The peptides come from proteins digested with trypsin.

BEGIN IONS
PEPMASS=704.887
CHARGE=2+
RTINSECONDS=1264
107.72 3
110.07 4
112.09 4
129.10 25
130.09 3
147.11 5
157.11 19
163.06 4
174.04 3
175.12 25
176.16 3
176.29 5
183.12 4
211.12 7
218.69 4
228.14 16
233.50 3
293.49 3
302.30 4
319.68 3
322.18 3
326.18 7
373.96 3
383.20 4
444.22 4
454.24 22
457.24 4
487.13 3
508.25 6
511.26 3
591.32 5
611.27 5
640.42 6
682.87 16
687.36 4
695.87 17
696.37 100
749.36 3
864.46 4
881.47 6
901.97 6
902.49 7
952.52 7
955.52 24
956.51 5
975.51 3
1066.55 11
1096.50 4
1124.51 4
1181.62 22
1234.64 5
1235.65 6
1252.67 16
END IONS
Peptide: RAPEGTGVIAGGPAR
Confidence: 0.99
Molecular formula: C59H101N21O19
Cleavages seen: 8 of 14
Stretches of unproven order: P3-E4, T6-I9, P13-A14
Fragment matches: 112.09 = R-NH3 immonium; 157.11 = y1-H2O; 175.12 = y1; 211.12 = b2-NH3; 228.14 = b2; 326.18 = y3-NH3; 383.20 = y4-NH3; 454.24 = b4; 457.24 = y5; 511.26 = b5; 591.32 = y13^2+; 696.37 = precursor-NH3^2+; 864.46 = b9-NH3; 881.47 = b9; 952.52 = b10; 955.52 = y11; 1066.55 = b12; 1181.62 = y13; 1234.64 = b14; 1235.65 = y14-NH3; 1252.67 = y14